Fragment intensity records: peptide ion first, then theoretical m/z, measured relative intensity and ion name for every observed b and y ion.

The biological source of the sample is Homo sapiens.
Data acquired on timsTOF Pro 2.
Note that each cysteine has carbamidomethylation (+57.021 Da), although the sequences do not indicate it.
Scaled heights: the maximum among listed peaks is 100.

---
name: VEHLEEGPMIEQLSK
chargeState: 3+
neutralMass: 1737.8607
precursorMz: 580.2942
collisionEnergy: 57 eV
mz_values: [229.118, 234.145, 240.134, 347.229, 366.177, 369.177, 397.688, 475.287, 479.261, 604.330, 608.304, 717.414, 737.346, 794.368, 848.455, 891.421, 1022.461]
intensity_values: [45, 22, 27, 11, 100, 34, 22, 20, 33, 37, 39, 23, 22, 32, 20, 34, 26]
annotation: ["b2+", "y2+", "b4++", "y3+", "b3+", "b6++", "b7++", "y4+", "b4+", "y5+", "b5+", "y6+", "b6+", "b7+", "y7+", "b8+", "b9+"]

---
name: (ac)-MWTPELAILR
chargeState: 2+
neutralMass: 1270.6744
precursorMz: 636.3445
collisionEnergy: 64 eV
mz_values: [585.408, 714.451, 811.504, 912.551]
intensity_values: [100, 91, 58, 66]
annotation: ["y5+", "y6+", "y7+", "y8+"]

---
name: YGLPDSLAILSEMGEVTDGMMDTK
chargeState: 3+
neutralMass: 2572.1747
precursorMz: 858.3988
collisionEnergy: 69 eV
mz_values: [248.160, 313.138, 334.176, 363.187, 494.228, 633.288, 657.772, 682.290, 722.294, 746.372, 797.317, 817.409, 898.365, 930.493, 997.433, 1043.577, 1126.475, 1183.497, 1259.652, 1314.537, 1390.692, 1443.580, 1530.612]
intensity_values: [100, 53, 32, 72, 16, 40, 39, 36, 43, 20, 49, 22, 59, 27, 29, 44, 30, 70, 16, 45, 38, 25, 31]
annotation: ["y2+", "y5++", "b3+", "y3+", "y4+", "b6+", "y12++", "y6+", "y13++", "b7+", "y7+", "b8+", "y8+", "b9+", "y9+", "b10+", "y10+", "y11+", "b12+", "y12+", "b13+", "y13+", "y14+"]

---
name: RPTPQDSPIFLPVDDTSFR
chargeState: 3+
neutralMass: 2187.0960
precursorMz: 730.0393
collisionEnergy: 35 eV
mz_values: [175.119, 254.161, 313.151, 322.187, 409.219, 468.725, 510.267, 580.320, 625.294, 695.347, 740.321, 782.379, 839.389, 879.432, 936.442, 992.516, 1049.526, 1139.584, 1196.595, 1252.668, 1406.731]
intensity_values: [87, 35, 14, 26, 14, 39, 100, 24, 48, 49, 24, 48, 40, 49, 84, 50, 35, 20, 13, 5, 11]
annotation: ["y1+", "b2+", "y5++", "y2+", "y3+", "y8++", "y4+", "b5+", "y5+", "b6+", "y6+", "b7+", "y7+", "b8+", "y8+", "b9+", "y9+", "b10+", "y10+", "b11+", "y12+"]

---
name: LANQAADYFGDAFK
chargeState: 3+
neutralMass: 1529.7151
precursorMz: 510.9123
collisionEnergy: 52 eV
mz_values: [294.181, 299.171, 365.218, 427.230, 480.245, 498.267, 537.267, 569.304, 684.331, 684.335]
intensity_values: [100, 21, 60, 36, 36, 55, 97, 9, 49, 77]
annotation: ["y2+", "b3+", "y3+", "b4+", "y4+", "b5+", "y5+", "b6+", "b7+", "y6+"]

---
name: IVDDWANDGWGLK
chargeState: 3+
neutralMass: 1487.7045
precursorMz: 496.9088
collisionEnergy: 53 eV
mz_values: [213.160, 260.197, 317.218, 328.187, 443.214, 503.298, 560.319, 581.270, 675.346, 789.389, 860.426]
intensity_values: [37, 100, 67, 63, 53, 59, 62, 47, 93, 55, 29]
annotation: ["b2+", "y2+", "y3+", "b3+", "b4+", "y4+", "y5+", "y10++", "y6+", "y7+", "y8+"]

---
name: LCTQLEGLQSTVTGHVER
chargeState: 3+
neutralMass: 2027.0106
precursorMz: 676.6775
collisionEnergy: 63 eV
mz_values: [175.119, 202.119, 274.122, 299.159, 304.162, 349.683, 375.170, 399.217, 403.230, 449.741, 493.257, 503.228, 540.289, 557.286, 597.310, 616.312, 642.339, 698.358, 745.355, 763.402, 797.426, 802.376, 813.401, 898.474, 957.971, 985.506, 1043.519, 1113.565, 1226.649, 1283.670, 1412.713, 1525.797]
intensity_values: [10, 27, 34, 25, 29, 18, 14, 25, 47, 15, 17, 47, 15, 7, 63, 15, 19, 100, 6, 13, 60, 6, 12, 35, 15, 44, 11, 20, 12, 27, 26, 15]
annotation: ["y1+", "y3++", "b2+", "y5++", "y2+", "y6++", "b3+", "y7++", "y3+", "y8++", "y9++", "b4+", "y4+", "y10++", "y5+", "b5+", "y12++", "y6+", "b6+", "y14++", "y7+", "b7+", "b15++", "y8+", "y17++", "y9+", "b9+", "y10+", "y11+", "y12+", "y13+", "y14+"]

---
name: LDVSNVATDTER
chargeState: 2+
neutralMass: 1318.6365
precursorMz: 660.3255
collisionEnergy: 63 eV
mz_values: [175.119, 229.118, 304.162, 328.187, 405.209, 415.219, 520.236, 529.262, 621.284, 628.330, 692.321, 791.389, 905.432, 992.464, 1091.533, 1206.560]
intensity_values: [16, 13, 6, 19, 58, 10, 16, 17, 46, 17, 100, 62, 61, 63, 27, 30]
annotation: ["y1+", "b2+", "y2+", "b3+", "y3+", "b4+", "y4+", "b5+", "y5+", "b6+", "y6+", "y7+", "y8+", "y9+", "y10+", "y11+"]

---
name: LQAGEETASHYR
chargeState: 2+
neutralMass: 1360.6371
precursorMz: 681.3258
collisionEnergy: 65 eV
mz_values: [475.241, 562.273, 633.310, 863.401, 992.443, 1049.465, 1120.502]
intensity_values: [78, 75, 56, 62, 32, 93, 100]
annotation: ["y3+", "y4+", "y5+", "y7+", "y8+", "y9+", "y10+"]

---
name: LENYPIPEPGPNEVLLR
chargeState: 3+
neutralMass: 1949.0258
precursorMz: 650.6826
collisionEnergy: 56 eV
mz_values: [175.119, 243.134, 288.203, 357.177, 401.287, 420.751, 449.261, 497.788, 500.355, 520.240, 562.309, 610.835, 617.293, 629.398, 667.377, 730.377, 743.441, 797.435, 827.430, 840.494, 897.515, 956.472, 994.568, 1110.547, 1123.611, 1220.663, 1333.747, 1430.800]
intensity_values: [16, 68, 24, 47, 23, 28, 25, 61, 53, 24, 23, 18, 35, 41, 14, 34, 20, 3, 9, 56, 100, 11, 89, 15, 38, 24, 12, 7]
annotation: ["y1+", "b2+", "y2+", "b3+", "y3+", "y7++", "y8++", "y9++", "y4+", "b4+", "y10++", "y11++", "b5+", "y5+", "y12++", "b6+", "y6+", "y14++", "b7+", "y7+", "y8+", "b8+", "y9+", "b10+", "y10+", "y11+", "y12+", "y13+"]

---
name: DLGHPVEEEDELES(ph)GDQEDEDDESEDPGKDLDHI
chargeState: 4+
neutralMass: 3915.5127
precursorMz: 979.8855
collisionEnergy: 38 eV
mz_values: [132.102, 229.118, 269.161, 384.188, 399.211, 423.199, 447.738, 497.272, 503.727, 505.251, 520.251, 561.241, 612.299, 613.288, 619.320, 625.762, 677.810, 735.323, 740.394, 748.362, 792.837, 797.415, 830.325, 857.358, 858.835, 877.405, 894.468, 914.871, 979.393, 980.378, 1006.448, 1009.495, 1043.422, 1100.935, 1102.413, 1121.475, 1138.537, 1224.448, 1225.570, 1250.517, 1334.009, 1354.612, 1363.601, 1398.530, 1469.639, 1492.644, 1560.560, 1584.666, 1713.709, 1828.736, 1831.691, 1957.778, 1959.749]
intensity_values: [20, 19, 50, 20, 26, 58, 49, 20, 32, 29, 22, 24, 37, 15, 20, 34, 27, 35, 18, 44, 21, 16, 8, 29, 19, 31, 100, 44, 20, 18, 20, 26, 17, 24, 12, 28, 21, 27, 18, 41, 28, 15, 66, 15, 13, 10, 12, 12, 14, 7, 3, 3, 11]
annotation: ["y1+", "b2+", "y2+", "y3+", "y7++", "b4+", "y8++", "y4+", "b9++", "y9++", "b5+", "b10++", "y5+", "y11++", "b6+", "b11++", "y12++", "y13++", "y6+", "b7+", "y14++", "y7+", "b14++", "y15++", "b15++", "b8+", "y8+", "y16++", "y17++", "b17++", "b9+", "y9+", "y18++", "y19++", "b19++", "b10+", "y10+", "b21++", "y11+", "b11+", "y23++", "y12+", "b12+", "y24++", "y13+", "b13+", "b27++", "y14+", "y15+", "y16+", "b16+", "y17+", "b17+"]

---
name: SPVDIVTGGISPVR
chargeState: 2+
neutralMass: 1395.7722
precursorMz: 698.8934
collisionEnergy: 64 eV
mz_values: [185.092, 284.160, 371.240, 399.187, 458.272, 512.271, 571.356, 611.340, 628.378, 685.399, 769.409, 786.447, 885.515, 998.599, 1026.547, 1113.626, 1212.695, 1222.668, 1309.747]
intensity_values: [24, 38, 22, 79, 11, 57, 12, 19, 49, 82, 15, 100, 79, 34, 18, 22, 13, 11, 3]
annotation: ["b2+", "b3+", "y3+", "b4+", "y4+", "b5+", "y5+", "b6+", "y6+", "y7+", "b8+", "y8+", "y9+", "y10+", "b11+", "y11+", "y12+", "b13+", "y13+"]

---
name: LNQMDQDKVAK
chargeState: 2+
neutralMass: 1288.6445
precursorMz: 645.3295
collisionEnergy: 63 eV
mz_values: [147.113, 218.150, 317.218, 356.193, 445.313, 487.233, 560.340, 688.399, 803.426, 934.466, 973.441, 1062.525, 1176.568]
intensity_values: [97, 68, 55, 10, 75, 62, 68, 100, 62, 28, 63, 100, 32]
annotation: ["y1+", "y2+", "y3+", "b3+", "y4+", "b4+", "y5+", "y6+", "y7+", "y8+", "b8+", "y9+", "y10+"]